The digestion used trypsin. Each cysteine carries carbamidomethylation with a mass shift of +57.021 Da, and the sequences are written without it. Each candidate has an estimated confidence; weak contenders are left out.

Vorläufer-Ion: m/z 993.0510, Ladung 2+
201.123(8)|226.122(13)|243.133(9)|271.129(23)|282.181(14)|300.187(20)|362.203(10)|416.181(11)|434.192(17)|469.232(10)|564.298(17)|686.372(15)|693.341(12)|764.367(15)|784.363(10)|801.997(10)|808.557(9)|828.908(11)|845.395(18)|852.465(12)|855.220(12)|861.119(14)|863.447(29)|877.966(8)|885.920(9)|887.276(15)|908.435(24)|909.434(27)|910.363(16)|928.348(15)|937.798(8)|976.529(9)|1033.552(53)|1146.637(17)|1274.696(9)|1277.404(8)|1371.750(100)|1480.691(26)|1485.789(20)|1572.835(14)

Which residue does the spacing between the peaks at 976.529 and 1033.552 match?
For a gap of 57.023, the match is glycine (G), with residue mass 57.021.

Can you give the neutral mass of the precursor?
The expression (m/z − 1.00728) × 2 evaluates to 1984.087 Da.

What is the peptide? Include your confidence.
LVSLSNPQLGIVAETTSQK (confidence 98%)

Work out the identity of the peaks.
- 1371.750: y13
- 1033.552: y10
- 863.447: y8
- 1485.789: y14
- 1146.637: y11
- 564.298: y5
- 686.372: y13(2+)
- 282.181: b3-H2O
- 1572.835: y15
- 693.341: y6
- 362.203: y3
- 976.529: y9
- 1274.696: y12
- 201.123: int(SL)
- 877.966: y17-H2O(2+)

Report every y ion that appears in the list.
y3, y5, y6, y8, y9, y10, y11, y12, y13, y14 and y15.

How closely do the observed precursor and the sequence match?
Calc. m/z 993.0493, error +1.7 ppm.

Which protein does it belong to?
WD domain, G-beta repeat-containing protein (TGME49_248290, S8G9M5), residues 1136 to 1154.

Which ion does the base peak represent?
The m/z 1371.750 peak is y13, meaning the last 13 residues (PQLGIVAETTSQK), charge 1+.